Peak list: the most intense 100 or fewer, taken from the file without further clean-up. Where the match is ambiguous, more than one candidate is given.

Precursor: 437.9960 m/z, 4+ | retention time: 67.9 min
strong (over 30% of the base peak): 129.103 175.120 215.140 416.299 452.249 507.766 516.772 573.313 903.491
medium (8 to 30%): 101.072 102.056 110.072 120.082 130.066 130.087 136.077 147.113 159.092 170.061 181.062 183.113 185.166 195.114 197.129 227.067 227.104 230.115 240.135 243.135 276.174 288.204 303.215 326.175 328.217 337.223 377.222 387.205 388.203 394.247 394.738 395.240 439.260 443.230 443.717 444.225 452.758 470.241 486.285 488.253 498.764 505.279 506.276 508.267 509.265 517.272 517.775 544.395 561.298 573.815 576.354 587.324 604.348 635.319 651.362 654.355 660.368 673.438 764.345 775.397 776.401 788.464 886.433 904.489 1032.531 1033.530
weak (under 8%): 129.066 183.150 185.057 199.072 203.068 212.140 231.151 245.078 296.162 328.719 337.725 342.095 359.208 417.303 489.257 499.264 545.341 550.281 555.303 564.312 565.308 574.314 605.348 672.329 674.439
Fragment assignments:
| m/z | ion |
|---|---|
| 101.07 | imm. Q |
| 102.06 | imm. E |
| 120.08 | imm. F |
| 129.10 | y_1-H2O |
| 130.09 | y_1-NH3 |
| 147.11 | y_1 |
| 276.17 | b_2 |
| 303.22 | y_2 |
| 328.22 | y_5-H2O 2+ |
| 328.72 | y_5-H2O 2+ M+1 |
| 337.22 | y_5 2+ |
| 337.73 | y_5 2+ M+1 |
| 359.21 | b_3-H2O |
| 377.22 | b_3 |
| 394.74 | y_6 2+ |
| 395.24 | y_6 2+ M+1 |
| 416.30 | y_3 |
| 417.30 | y_3 M+1 |
| 452.25 | y_7 2+ |
| 488.25 | b_4-NH3 |
| 489.26 | b_4-NH3 M+1 |
| 505.28 | b_4 |
| 507.77 | y_8-H2O 2+ |
| 508.27 | y_8-H2O 2+ M+1 |
| 516.77 | y_8 2+ |
| 517.27 | y_8 2+ M+1 |
| 517.78 | y_8 2+ M+2 |
| 544.40 | y_4 |
| 564.31 | y_9-H2O 2+ |
| 573.31 | y_9 2+ |
| 573.82 | y_9 2+ M+1 |
| 574.31 | y_9 2+ M+2 |
| 576.35 | a_5 |
| 587.32 | b_5-NH3 |
| 604.35 | b_5 |
| 605.35 | b_5 M+1 |
| 673.44 | y_5 |
| 674.44 | y_5 M+1 |
| 788.46 | y_6 |
| 903.49 | y_7 |
| 904.49 | y_7 M+1 |
| 1032.53 | y_8 |
| 1033.53 | y_8 M+1 |
Possible identities:
  KFTQVLEDDEKIRK 99%
Chemical formula: C77H129N21O25; Theoretical neutral mass: 1747.9468 Da; Mass error: +4.6 ppm; Matched intensity: 56%; Bonds covered: 12 of 13; Protein match: Sister chromatid cohesion protein PDS5 homolog B (PDS5B, Q9NTI5); Position in protein: 548-561; Neutral mass: 1747.955 Da; Order not shown by the fragments: K1-F2

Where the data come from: Origin (species): Homo sapiens. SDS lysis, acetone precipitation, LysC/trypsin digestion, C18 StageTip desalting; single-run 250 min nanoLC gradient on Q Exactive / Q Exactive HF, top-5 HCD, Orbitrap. The digest was prepared with trypsin. Ions fragmented via HCD.